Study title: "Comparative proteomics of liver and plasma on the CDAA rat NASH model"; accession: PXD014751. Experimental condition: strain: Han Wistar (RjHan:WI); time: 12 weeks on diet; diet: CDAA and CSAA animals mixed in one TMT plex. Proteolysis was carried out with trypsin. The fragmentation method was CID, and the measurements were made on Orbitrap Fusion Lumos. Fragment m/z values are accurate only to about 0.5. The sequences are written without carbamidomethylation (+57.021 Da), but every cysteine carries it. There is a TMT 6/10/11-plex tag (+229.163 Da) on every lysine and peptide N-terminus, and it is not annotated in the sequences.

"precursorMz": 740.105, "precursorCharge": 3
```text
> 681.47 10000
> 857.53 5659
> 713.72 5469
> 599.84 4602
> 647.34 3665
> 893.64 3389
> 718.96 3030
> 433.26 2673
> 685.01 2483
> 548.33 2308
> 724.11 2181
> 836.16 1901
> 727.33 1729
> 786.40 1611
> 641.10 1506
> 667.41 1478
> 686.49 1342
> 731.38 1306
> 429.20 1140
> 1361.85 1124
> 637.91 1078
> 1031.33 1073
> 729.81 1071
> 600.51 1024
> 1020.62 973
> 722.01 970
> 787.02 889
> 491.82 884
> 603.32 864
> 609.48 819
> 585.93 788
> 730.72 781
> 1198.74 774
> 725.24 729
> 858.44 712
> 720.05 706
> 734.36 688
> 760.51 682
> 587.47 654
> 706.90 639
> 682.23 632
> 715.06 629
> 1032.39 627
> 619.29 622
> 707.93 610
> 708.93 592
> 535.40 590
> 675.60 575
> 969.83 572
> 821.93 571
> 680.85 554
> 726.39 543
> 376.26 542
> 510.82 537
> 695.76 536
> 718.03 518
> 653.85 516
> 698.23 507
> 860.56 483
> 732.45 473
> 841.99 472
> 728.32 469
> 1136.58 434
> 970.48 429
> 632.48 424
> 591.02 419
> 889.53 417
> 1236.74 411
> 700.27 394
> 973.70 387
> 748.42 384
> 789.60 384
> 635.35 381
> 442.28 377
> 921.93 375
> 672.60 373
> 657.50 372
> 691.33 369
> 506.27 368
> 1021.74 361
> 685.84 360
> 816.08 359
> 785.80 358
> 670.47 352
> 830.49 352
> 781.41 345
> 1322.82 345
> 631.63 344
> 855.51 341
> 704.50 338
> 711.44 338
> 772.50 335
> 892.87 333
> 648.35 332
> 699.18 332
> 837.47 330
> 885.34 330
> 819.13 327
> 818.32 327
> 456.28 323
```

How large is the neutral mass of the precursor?
2217.293 Da, where the mass equals 3 times (m/z − 1.00728).

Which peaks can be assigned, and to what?
b8++: 681.47
y6: 857.53
b7++: 599.84
y4: 647.34
b12++ or b4-H2O: 893.64
y2: 433.26
y3: 548.33
b11++: 836.16
b10++: 786.40
b2-NH3: 667.41
y6++: 429.20
b8: 1361.85
b9++: 729.81
y7: 1020.62
b5++: 491.82
b7: 1198.74
y6 13C: 858.44
y5: 760.51
b1: 587.47
y1: 376.26
y7++: 510.82
y9: 1236.74
y7 13C: 1021.74
y4 13C: 648.35

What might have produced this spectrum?
KPNLASEYPLVDGK (confident)

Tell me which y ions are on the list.
y1, y2, y3, y4, y5, y6, y7 and y9.

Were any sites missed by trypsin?
Zero missed sites.

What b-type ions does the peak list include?
b1, b5, b7, b8, b9, b10 and b11.

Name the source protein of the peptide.
Hydroxymethylglutaryl-CoA synthase, mitochondrial (Hmgcs2, P22791), residues 243 to 256.